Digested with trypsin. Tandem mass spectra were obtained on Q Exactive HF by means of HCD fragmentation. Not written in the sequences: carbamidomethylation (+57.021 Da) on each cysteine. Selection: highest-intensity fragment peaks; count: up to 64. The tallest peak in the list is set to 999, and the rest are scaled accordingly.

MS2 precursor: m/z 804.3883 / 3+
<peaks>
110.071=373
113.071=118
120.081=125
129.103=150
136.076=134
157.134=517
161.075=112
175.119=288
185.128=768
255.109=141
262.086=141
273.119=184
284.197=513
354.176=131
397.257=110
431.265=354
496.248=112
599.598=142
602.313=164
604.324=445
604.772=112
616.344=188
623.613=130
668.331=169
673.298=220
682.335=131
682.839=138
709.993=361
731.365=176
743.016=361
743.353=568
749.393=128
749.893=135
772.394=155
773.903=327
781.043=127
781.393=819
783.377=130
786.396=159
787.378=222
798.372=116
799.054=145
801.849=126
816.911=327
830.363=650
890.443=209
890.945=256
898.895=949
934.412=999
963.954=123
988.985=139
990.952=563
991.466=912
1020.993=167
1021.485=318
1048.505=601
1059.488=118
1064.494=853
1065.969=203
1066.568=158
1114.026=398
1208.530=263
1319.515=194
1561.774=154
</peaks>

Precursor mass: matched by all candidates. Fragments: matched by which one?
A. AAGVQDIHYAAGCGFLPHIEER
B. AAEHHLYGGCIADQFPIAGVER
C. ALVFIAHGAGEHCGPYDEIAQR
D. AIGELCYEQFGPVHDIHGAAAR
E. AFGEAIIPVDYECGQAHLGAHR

C
b and y ions matched in the spectrum: 1 for A, 1 for B, 22 for C, 4 for D and 1 for E.

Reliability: secure, 99%
Ion assignments:
175.119,y1
616.344,y5
731.365,y6
991.466,y8
496.248,y8++
1048.505,y9
1208.530,y10
604.772,y10++
673.298,y11++
801.849,y14++
830.363,y15++
898.895,y16++
934.412,y17++
990.952,y18++
1064.494,y19++
709.993,y19+++
1114.026,y20++
743.016,y20+++
185.128,b2
284.197,b3
431.265,b4
1066.568,b11
602.313,b12++
682.335,b13++
157.134,a2
798.372,p-H2O+++
110.071,immonium H
120.081,immonium F
136.076,immonium Y
682.839,b13++ 13C
743.353,y20+++ 13C